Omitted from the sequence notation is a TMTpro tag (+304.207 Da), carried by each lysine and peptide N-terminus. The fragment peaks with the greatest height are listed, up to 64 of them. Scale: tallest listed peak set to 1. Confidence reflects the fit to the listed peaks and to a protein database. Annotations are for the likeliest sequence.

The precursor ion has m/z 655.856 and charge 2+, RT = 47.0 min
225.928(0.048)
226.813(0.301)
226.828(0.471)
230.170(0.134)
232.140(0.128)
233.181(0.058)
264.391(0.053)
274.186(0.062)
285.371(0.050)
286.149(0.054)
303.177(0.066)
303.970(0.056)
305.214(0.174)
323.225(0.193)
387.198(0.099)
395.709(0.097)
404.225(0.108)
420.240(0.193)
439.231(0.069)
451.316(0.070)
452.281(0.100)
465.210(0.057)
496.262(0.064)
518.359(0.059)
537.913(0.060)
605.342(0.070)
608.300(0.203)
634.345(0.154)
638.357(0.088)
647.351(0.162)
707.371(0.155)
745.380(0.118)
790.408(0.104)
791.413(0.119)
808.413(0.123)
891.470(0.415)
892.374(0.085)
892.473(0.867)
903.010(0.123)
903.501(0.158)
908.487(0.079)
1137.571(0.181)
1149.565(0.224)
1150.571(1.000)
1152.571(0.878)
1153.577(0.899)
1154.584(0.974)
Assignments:
ion	m/z
y2	232.140
y3	303.177
y4	404.225
y9	891.470
b1	420.240
b3	608.300
b4	707.371
b5	808.413
y3-NH3	286.149
y4-NH3	387.198
b5-H2O	790.408
whole tag	305.214
Rank 1: DGMVTVTAGR
Confidence in the match: 0.99
Mods: only the fixed ones; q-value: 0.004; Species: Bdellovibrio bacteriovorus; Residues the ladder does not order: G2-M3, G9-R10

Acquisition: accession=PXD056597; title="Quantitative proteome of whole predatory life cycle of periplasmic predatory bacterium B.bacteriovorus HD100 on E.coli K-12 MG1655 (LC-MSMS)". The origin of the sample is Bdellovibrio bacteriovorus HD100. Experimental condition: strain: HD100 and K-12 MG1655; material: cell pellet; genotype: wild type; medium: Ca/HEPES buffer. Digest: trypsin. Measurements were performed with Orbitrap Fusion Lumos as the instrument.